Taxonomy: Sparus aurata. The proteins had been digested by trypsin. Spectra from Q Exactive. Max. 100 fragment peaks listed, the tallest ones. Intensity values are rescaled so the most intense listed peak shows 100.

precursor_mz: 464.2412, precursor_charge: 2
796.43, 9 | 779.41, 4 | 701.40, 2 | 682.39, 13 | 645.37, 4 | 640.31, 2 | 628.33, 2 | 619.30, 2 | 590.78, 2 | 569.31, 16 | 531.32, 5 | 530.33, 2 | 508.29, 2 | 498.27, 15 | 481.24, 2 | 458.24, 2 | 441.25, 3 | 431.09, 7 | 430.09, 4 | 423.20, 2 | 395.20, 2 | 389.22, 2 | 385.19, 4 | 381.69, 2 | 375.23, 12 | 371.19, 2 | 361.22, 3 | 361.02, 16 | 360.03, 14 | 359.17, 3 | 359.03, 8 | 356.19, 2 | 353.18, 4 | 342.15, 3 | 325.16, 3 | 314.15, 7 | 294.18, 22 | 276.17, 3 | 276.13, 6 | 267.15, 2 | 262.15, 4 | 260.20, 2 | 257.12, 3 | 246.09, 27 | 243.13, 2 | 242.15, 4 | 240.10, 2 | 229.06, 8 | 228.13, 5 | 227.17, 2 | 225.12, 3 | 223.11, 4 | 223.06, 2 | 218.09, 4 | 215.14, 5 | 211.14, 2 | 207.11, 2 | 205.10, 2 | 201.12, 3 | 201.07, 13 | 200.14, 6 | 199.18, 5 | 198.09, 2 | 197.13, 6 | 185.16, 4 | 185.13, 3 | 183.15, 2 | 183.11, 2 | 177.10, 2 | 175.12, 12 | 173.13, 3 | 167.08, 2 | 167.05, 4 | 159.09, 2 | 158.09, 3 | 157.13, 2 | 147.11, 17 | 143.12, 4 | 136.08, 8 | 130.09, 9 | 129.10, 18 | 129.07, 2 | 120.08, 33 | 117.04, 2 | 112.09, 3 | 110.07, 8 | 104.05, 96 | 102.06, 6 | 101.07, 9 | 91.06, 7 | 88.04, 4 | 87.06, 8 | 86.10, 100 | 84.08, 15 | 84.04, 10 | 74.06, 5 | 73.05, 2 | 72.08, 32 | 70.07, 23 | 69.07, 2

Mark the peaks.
{"imm. L/I": 86.10, "imm. M": 104.05, "imm. F": 120.08, "b2": 246.09, "y2": 294.18, "y1-H2O": 129.10, "y1": 147.11, "y5": 569.31, "y4": 498.27, "imm. K-NH3": 84.08, "y6": 682.39, "internal AG-CO": 101.07, "y1-NH3": 130.09, "y7": 796.43, "b2-NH3": 229.06, "imm. N": 87.06, "internal AGF": 276.13, "internal NL-CO": 200.14, "internal NL": 228.13, "internal LAG": 242.15, "y7-NH3": 779.41, "a2": 218.09, "y3": 441.25, "y2-H2O": 276.17, "b3": 359.17, "internal LA": 185.13, "b3-NH3": 342.15, "internal LA-CO": 157.13, "internal GF": 205.10, "internal GF-CO": 177.10, "y4-NH3": 481.24, "internal AG": 129.07, "internal AGFF": 423.20, "internal NLAG": 356.19, "internal LAGF": 389.22}

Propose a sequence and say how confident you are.
MNLAGFFK
Probability: 99%
Competing matches: none

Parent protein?
Si:ch211-210b2.2 (LOC115569421, A0A671THX7), residues 882 to 889.